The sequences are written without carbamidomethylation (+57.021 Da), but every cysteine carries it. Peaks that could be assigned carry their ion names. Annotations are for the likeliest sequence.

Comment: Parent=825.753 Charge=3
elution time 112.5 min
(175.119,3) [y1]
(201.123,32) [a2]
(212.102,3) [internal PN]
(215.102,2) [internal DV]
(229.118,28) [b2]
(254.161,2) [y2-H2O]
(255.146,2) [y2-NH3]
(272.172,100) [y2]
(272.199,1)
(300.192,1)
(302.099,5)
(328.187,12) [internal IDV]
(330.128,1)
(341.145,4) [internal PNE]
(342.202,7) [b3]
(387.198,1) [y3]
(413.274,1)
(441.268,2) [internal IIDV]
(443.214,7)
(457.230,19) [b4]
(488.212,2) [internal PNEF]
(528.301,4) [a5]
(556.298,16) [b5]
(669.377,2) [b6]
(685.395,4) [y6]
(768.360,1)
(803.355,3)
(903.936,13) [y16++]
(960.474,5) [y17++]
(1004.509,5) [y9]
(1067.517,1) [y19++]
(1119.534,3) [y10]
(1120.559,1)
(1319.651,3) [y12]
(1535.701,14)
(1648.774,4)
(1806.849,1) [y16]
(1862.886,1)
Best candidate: DIIDVIPNEFTVDGFDGIKDPR, probability 99%
Modified residues: none | Calculated monoisotopic mass: 2474.2329 Da | Share of listed intensity explained: 87% | Backbone bonds with an ion: 12 of 21 | Protein's organism: Liquorilactobacillus hordei

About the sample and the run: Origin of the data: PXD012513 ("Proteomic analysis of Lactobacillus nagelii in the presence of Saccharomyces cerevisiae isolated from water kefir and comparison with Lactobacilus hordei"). Cleaved with trypsin. Recorded with HCD fragmentation (instrument: Q Exactive HF).